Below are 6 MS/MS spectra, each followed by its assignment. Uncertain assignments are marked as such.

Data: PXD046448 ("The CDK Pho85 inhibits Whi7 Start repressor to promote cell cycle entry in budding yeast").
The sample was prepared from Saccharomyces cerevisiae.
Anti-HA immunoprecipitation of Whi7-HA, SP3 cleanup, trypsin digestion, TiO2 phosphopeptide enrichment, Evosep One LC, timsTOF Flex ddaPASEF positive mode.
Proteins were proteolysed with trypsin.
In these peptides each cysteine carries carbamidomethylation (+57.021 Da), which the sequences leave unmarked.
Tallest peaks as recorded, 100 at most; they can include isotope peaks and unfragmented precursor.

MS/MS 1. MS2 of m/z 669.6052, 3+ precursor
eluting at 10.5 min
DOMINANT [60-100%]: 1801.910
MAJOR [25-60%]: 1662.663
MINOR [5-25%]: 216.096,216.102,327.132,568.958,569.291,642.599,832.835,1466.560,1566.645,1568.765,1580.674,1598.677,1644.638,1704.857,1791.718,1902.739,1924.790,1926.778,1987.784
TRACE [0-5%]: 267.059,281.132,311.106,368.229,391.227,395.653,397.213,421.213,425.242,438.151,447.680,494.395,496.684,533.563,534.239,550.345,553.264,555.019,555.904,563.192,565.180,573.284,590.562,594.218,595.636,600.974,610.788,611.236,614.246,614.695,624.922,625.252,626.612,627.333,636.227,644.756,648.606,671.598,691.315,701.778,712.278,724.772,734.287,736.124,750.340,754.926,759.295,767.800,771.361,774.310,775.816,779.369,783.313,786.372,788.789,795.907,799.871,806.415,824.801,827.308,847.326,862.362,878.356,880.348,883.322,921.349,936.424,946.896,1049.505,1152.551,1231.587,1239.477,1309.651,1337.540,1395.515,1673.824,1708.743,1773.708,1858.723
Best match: NTEPVLDSDGSYFM(ox)YSK with a calcium ion in place of two protons (+37.947 Da) (unlocalised)
Confidence in the match: possible, 40%
Measured neutral mass: 2005.794 Da
Assignments: 1662.663 y14, 1791.718 y15, 1598.677 y14-CH4SO, 1644.638 y14-H2O, 327.132 b3-H2O, 1466.560 y12, 216.096 b2, 1773.708 y15-H2O, 691.315 y5, 783.313 y13++, 946.896 y16++, 397.213 y3, 724.772 y12-H2O++, 774.310 y13-H2O++

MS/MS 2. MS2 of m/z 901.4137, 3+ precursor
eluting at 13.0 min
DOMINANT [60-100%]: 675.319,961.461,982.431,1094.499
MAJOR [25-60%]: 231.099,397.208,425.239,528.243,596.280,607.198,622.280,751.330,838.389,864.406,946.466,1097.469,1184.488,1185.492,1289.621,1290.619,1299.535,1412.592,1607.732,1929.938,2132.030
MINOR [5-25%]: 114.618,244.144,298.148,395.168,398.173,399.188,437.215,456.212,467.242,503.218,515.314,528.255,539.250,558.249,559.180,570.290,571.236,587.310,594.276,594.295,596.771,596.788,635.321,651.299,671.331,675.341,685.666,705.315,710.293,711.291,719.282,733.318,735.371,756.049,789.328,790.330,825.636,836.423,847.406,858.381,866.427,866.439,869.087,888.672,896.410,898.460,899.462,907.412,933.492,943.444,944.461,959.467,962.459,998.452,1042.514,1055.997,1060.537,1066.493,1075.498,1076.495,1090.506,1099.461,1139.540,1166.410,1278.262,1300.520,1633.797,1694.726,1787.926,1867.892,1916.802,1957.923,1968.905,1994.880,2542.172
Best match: TELN(deam)YKNTEPVLDSDGSYFMYSK
Confidence in the match: possible, 60%
Not ruled out: TELNYKN(deam)TEPVLDSDGSYFMYSK, unlikely, 35%
Same sequence; the site is what is uncertain.
Measured neutral mass: 2701.219 Da
Assignments (first sequence): 1094.499 b9, 982.431 y8, 675.319 y5, 1184.488 y10, 1185.492 y10 13C, 864.406 b7, 1299.535 y11, 838.389 y6, 231.099 b2, 425.239 internal-PVLD, 1097.469 y9, 1412.592 y12, 397.208 y3, 596.280 b10++, 622.280 b5, 528.243 y4, 398.173 internal-SYF, 594.276 a5, 1076.495 b9-H2O, 539.250 b9-NH3++, 907.412 y7-H2O

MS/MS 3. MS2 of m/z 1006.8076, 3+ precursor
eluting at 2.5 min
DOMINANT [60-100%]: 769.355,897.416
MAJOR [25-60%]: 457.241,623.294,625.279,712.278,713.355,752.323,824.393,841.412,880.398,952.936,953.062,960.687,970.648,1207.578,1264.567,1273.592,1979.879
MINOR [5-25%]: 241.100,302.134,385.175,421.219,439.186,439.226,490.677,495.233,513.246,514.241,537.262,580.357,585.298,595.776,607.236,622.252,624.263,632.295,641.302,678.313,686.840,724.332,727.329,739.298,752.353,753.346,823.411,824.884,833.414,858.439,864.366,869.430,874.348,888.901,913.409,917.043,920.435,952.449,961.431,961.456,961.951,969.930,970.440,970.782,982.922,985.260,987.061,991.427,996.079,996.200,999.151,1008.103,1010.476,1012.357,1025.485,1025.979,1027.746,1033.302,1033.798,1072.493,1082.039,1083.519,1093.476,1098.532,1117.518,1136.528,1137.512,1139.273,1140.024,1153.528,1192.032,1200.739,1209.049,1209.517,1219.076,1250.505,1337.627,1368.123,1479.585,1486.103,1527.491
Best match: AATAAAQQQQQQQQQQQQQQQQHQTQ
Confidence in the match: probable, 90%
Matched intensity: 38% | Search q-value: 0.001 | Measured neutral mass: 3017.401 Da
Assignments: 897.416 y7, 769.355 y6, 457.241 b6, 1264.567 y10-NH3, 1207.578 b12-H2O, 713.355 b8, 952.936 y15-NH3++, 880.398 y7-NH3, 841.412 b9, 824.393 b9-NH3, 623.294 y5-H2O, 752.323 y6-NH3, 1136.528 y9-NH3, 961.951 y15++ 13C, 513.246 y4, 1209.049 y19-NH3++, 952.449 b10-NH3, 1153.528 y9, 495.233 y4-H2O, 823.411 b9-H2O, 1025.485 y8, 641.302 y5, 888.901 y14-NH3++, 961.456 y15++, 585.298 b7, 632.295 y10-H2O++, 439.226 b6-H2O, 624.263 y5-NH3

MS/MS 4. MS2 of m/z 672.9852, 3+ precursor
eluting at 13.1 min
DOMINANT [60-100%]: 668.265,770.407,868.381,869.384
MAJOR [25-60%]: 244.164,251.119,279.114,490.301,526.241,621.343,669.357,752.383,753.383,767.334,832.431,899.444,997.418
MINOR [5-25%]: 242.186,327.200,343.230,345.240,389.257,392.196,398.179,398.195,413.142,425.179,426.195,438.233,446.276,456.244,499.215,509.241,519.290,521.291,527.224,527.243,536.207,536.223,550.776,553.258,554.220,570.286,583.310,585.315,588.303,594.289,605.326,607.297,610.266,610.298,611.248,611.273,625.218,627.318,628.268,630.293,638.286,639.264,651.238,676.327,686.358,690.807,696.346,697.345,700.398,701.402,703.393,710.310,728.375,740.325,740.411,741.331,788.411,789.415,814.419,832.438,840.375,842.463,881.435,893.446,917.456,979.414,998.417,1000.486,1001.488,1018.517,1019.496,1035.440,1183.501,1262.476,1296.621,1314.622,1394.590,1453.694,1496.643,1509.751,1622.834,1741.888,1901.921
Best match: MFLKTPNWETVNET(ph)PK isolated at M+2
Confidence in the match: confident, 99%
Matched intensity: 57% | Measured neutral mass: 2015.934 Da (M+2 peak)
Assignments: 868.381 y7, 668.265 y5, 869.384 y7 13C, 770.407 y7-H3PO4, 767.334 y6, 621.343 b5, 899.444 y8-H3PO4, 251.119 a2, 490.301 internal-FLKT, 669.357 y6-H3PO4, 997.418 y8, 279.114 b2, 244.164 y2, 570.286 y5-H3PO4, 832.438 b7, 998.417 y8 13C, 651.238 y5-NH3, 343.230 internal-LKT, 979.414 y8-H2O, 628.268 internal-PNWET, 1018.517 b8, 327.200 y3-H3PO4, 554.220 y4, 398.179 internal-PNW, 456.244 y4-H3PO4, 527.224 internal-PNWE, 389.257 internal-FLK, 1183.501 y9, 392.196 b3, 1394.590 y11, 242.186 internal-LK, 814.419 b7-H2O, 536.207 y4-H2O, 425.179 y3, 1296.621 y11-H3PO4, 499.215 y8++

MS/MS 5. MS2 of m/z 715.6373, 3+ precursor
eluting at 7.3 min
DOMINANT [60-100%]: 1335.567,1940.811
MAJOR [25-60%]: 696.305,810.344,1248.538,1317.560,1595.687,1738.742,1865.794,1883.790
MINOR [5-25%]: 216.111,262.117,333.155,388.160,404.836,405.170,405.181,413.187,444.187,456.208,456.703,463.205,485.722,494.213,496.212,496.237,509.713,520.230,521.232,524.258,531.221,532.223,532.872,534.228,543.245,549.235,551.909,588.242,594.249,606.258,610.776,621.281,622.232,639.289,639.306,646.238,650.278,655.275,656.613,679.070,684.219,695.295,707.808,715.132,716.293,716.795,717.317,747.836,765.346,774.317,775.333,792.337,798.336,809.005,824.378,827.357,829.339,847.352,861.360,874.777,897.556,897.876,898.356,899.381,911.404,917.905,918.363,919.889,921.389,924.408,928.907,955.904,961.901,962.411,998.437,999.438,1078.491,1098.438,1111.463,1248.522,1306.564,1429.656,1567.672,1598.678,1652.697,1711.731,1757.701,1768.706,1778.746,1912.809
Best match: GRHGSGSGQSSSYSPYGSGSGW
Confidence in the match: confident, 99%
Matched intensity: 51% | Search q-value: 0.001 | Measured neutral mass: 2143.890 Da
Assignments: 1335.567 b14, 1940.811 b21, 1317.560 b14-H2O, 1883.790 b20, 1248.538 b13, 810.344 y8, 1595.687 b16, 1865.794 b20-H2O, 696.305 b8, 1778.746 b19-H2O, 861.360 b18-H2O++, 534.228 b12-H2O++, 1652.697 b17, 962.411 b21-NH3++, 961.901 b21-H2O++, 543.245 b12++, 798.336 b16++, 456.208 b10++, 824.378 b9, 792.337 y8-H2O, 707.808 b15-H2O++, 262.117 y2, 621.281 b7-H2O, 532.223 y6-H2O, 639.289 b7, 388.160 y4-H2O, 999.438 b11 13C, 911.404 b10, 1912.809 a21, 998.437 b11

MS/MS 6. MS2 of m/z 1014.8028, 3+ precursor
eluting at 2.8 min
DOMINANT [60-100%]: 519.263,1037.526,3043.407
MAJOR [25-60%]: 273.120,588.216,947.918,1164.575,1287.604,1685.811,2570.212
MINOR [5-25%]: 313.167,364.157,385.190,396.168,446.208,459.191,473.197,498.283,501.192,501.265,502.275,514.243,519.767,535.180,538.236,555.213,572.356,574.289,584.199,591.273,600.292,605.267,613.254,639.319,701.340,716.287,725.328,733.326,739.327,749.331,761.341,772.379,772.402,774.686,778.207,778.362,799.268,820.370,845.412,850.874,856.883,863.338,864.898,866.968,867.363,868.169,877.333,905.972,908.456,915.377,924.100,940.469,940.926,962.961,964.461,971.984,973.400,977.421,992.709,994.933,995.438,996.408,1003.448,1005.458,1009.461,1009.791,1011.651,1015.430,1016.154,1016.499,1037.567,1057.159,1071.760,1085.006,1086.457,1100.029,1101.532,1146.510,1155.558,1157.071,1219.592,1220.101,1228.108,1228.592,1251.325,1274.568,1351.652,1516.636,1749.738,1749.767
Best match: SGQAEDQQQQQQHQQQQPPAAAEGEAPK
Confidence in the match: confident, 99%
Matched intensity: 38% | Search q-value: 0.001 | Measured neutral mass: 3041.387 Da
Assignments: 1037.526 y11, 519.263 y11++, 2570.212 y23, 588.216 b6, 273.120 b3, 1749.767 b15, 971.984 y18++, 1228.108 y22++, 995.438 b17-NH3++ 13C, 1003.448 b17++, 716.287 b7, 473.197 b5, 924.100 y25+++, 701.340 y7, 519.767 y11++ 13C, 1155.558 y21-NH3++, 501.265 y5, 574.289 y12-H2O++, 501.192 internal-EDQQ, 772.379 y8, 1219.592 y22-NH3++, 994.933 b17-NH3++, 940.469 y10, 1220.101 y22-NH3++ 13C, 962.961 y18-H2O++, 1100.029 y20++